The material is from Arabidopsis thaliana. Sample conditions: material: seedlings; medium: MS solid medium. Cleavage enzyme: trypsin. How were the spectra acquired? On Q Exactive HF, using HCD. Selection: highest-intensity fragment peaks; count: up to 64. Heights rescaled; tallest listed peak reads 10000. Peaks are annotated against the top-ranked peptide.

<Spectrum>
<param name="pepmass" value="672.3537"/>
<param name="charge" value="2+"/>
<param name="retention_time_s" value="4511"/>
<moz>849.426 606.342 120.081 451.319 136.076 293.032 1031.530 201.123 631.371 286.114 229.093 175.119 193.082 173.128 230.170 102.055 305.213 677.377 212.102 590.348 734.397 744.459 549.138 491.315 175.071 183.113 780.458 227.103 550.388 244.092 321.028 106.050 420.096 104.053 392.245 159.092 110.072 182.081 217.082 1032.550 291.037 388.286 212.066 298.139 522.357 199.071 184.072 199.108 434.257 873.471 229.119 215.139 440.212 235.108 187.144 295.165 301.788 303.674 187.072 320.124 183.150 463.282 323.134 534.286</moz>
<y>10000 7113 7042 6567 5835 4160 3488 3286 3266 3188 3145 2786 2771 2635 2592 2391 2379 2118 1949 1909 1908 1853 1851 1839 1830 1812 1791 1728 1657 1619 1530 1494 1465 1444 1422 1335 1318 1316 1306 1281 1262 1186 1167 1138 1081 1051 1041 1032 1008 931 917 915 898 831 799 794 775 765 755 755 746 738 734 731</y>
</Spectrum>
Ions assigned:
136.076	Imm-Y
182.081	y1
244.092	int DAG
295.165	y2
305.213	tag ion
392.245	b1
491.315	b2
606.342	b3
677.377	b4
734.397	b5
849.426	b6
1031.530	b8-H2O
Possible identities:
  [TMTpro]-SVDAGDLSLY 0.99
Modified residues: a TMTpro tag on the N-terminus | Elemental formula: C53[13C]7H95N11[15N]2O21 | Observed mass: 1342.693 Da | Order not fixed by the main ion series: L7-S8